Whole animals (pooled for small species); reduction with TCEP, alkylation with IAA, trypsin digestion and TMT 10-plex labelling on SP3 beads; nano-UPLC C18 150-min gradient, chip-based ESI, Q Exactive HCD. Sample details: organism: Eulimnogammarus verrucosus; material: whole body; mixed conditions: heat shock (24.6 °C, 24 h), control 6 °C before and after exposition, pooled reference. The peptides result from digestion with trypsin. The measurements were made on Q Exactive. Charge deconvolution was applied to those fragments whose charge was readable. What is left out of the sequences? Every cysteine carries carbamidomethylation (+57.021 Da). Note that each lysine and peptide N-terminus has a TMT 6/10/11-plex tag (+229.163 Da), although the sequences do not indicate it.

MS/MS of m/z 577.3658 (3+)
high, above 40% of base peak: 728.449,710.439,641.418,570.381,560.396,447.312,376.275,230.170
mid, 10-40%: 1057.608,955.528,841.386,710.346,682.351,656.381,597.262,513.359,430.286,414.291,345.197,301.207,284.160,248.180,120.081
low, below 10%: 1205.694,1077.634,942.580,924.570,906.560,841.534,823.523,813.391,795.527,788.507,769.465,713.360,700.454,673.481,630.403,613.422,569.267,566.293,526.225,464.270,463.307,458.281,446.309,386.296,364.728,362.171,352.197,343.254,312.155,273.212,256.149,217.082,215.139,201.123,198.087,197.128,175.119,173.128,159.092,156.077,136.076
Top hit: AIVGASLTDILAK
Certainty: secure
Modified residues: only the fixed ones; Precursor mass error: +0.0 ppm; Share of listed intensity explained: 68%; Cleavages seen: 12 of 12; Observed mass: 1729.076 Da
Fragment annotation: y_1+ +K (376.275); y_2+ +A (447.312); y_3+ +L (560.396); y_4+ +I (673.481); y_5+ +D (788.507); b_1+ +A (301.207); b_2+ +I (414.291); b_3+ +V (513.359); b_4+ +G (570.381); b_5+ +A (641.418); b_6+ +S (728.449); b_7+ +L (841.534); b_8+ +T (942.580); b_9+ +D (1057.608); y_2-NH3+ (430.286); b_6-H2O+ (710.439); b_7-H2O+ (823.523); b_8-H2O+ (924.570); a_1+ (273.212); a_2+ (386.296); a_5+ (613.422); a_6+ (700.454); internal SL-CO (173.128); internal LT-H2O (197.128); internal SL (201.123); internal LT (215.139); internal TD (217.082); tag ion (230.170)